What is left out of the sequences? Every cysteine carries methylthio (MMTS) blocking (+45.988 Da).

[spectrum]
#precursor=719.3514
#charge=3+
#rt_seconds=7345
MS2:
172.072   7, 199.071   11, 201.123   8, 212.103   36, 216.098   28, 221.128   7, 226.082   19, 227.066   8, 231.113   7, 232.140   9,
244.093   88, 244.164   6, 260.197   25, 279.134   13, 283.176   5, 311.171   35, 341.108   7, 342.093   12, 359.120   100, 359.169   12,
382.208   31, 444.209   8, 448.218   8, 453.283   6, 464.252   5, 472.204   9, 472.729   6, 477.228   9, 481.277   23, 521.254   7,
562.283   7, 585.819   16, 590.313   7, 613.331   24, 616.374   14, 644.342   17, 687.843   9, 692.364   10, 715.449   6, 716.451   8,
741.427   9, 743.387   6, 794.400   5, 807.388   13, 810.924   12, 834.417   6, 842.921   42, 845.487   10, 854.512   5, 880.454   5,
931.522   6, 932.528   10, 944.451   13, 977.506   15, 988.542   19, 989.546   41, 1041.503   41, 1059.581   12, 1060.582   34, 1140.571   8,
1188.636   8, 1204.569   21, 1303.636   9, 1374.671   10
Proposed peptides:
- NEDIPNVAVYPHN[Deamidated]GM[Oxidation]IDLK: very strong
Molecular formula: C94H146N24O32S
Theoretical neutral mass: 2155.0256 Da
Cleavages seen: 12 of 18
Taxon: Homo sapiens
Order taken from the database: N1-E2, N6-V7, G14-D17, L18-K19
Annotated peaks: 359.120 is b3 | 244.093 is b2 | 842.921 is y15^2+ | 1041.503 is y9 | 212.103 is internal PN | 311.171 is internal PNV | 382.208 is internal PNVA | 216.098 is a2 | 260.197 is y2 | 481.277 is internal PNVAV | 1204.569 is y10 | 226.082 is b2-H2O | 644.342 is internal PNVAVY | 977.506 is y9-CH4SO | 807.388 is y7 | 944.451 is y8 | 810.924 is y15-CH4SO^2+ | 342.093 is b3-NH3 | 1374.671 is y12 | 692.364 is y6 | 1303.636 is y11 | 687.843 is y12^2+ | 472.204 is b4 | 444.209 is a4 | 227.066 is b2-NH3 | 1140.571 is y10-CH4SO | 521.254 is y9^2+ | 341.108 is b3-H2O | 472.729 is y8^2+ | 880.454 is y8-CH4SO | 794.400 is y14^2+

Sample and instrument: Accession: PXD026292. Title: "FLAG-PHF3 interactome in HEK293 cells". Species sampled: Homo sapiens. Conditions of this sample: strain: HEK293T; material: cells (anti-FLAG immunoprecipitate); treatment: empty vector control; time: 48 h after transfection; extract: glycine eluate, trypsin digest. Proteins were subjected to digestion with trypsin. MS instrument: Q Exactive | fragmentation: HCD.